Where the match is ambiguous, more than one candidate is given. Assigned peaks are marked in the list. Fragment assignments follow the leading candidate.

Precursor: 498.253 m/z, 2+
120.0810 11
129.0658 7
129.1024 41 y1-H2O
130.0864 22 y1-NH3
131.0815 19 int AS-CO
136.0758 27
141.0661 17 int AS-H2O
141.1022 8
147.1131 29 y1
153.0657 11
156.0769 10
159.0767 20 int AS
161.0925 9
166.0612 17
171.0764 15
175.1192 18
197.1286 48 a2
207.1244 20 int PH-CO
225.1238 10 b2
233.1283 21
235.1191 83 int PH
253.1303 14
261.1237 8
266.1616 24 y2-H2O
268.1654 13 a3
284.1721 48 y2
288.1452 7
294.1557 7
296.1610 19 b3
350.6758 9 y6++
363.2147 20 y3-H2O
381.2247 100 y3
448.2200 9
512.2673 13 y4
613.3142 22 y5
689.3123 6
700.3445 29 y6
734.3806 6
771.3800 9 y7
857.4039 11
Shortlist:
#1 (pyro)-QLASTMPHK (near certain)
PTMs: cyclisation to pyroglutamate on the N-terminus; Chemical formula: C43H70N12O13S; Intensity explained: 74%; Bond coverage: 7 of 8; Measured neutral mass: 994.491 Da

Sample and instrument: Protein cleavage by trypsin. Spectra from Q Exactive, fragmentation method HCD.